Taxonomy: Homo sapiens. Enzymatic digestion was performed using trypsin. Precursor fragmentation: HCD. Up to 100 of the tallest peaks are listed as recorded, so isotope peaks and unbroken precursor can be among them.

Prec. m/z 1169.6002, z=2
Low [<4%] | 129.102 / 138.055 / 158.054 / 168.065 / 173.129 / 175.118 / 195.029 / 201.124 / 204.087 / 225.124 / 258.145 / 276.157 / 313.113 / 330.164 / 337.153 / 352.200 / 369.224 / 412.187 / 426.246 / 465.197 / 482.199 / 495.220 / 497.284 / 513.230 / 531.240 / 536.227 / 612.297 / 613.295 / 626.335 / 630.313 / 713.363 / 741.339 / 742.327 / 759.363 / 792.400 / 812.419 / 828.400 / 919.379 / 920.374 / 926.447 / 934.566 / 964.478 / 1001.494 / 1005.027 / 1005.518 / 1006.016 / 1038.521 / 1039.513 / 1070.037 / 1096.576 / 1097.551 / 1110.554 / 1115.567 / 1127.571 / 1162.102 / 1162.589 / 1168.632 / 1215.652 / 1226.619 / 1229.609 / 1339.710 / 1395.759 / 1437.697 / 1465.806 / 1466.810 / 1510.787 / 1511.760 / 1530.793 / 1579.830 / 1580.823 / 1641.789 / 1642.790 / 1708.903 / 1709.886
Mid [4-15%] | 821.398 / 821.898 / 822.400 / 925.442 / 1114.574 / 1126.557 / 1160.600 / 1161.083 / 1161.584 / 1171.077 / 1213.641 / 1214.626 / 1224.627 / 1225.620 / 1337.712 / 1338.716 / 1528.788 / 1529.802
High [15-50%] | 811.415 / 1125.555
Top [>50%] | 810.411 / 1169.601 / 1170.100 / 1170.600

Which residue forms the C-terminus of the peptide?
Arginine (R).

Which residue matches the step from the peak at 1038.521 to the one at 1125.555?
Observed difference: 87.034. Matching residue: serine (S). Residue mass: 87.032.

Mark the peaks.
173.129: a2 | 175.118: y1 | 201.124: b2 | 330.164: b3 | 352.200: y3-NH3 | 369.224: y3 | 426.246: y4 | 497.284: y5 | 513.230: b5-H2O | 531.240: b5 | 612.297: b6-H2O | 613.295: b6-H2O iso1 | 626.335: y6 | 630.313: b6 | 713.363: y7 | 741.339: b7-H2O | 742.327: b7-NH3 | 759.363: b7 | 792.400: y8-H2O | 810.411: y8 | 811.415: y8 iso1 | 812.419: y8 iso2 | 925.442: y9 | 926.447: y9 iso1 | 1001.494: b9 | 1005.027: y19(2+) | 1038.521: y10 | 1096.576: b10-H2O | 1097.551: b10-NH3 | 1114.574: b10 | 1125.555: y11 | 1126.557: y11 iso1 | 1160.600: prec-H2O(2+) | 1161.083: prec-NH3(2+) | 1161.584: prec-NH3(2+) iso1 | 1169.601: prec(2+) | 1170.100: prec(2+) iso1 | 1170.600: prec(2+) iso2 | 1213.641: b11 | 1224.627: y12 | 1225.620: y12 iso1 | 1226.619: y12 iso2 | 1337.712: y13 | 1338.716: y13 iso1 | 1339.710: y13 iso2 | 1395.759: b13-H2O | 1465.806: y14 | 1466.810: y14 iso1 | 1510.787: b14-H2O | 1511.760: b14-NH3 | 1528.788: b14 | 1529.802: b14 iso1 | 1530.793: b14 iso2 | 1579.830: y15 | 1580.823: y15 iso1 | 1708.903: y16

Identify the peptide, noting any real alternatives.
SLENSVENKIVSLDPSEAGPPR
Confidence in the match: near certain

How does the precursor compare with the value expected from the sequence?
Referenced to the computed m/z of 1169.5979, the error is +2.0 ppm.

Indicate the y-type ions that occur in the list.
y1, y3, y4, y5, y6, y7, y8, y9, y10, y11, y12, y13, y14, y15, y16 and y19.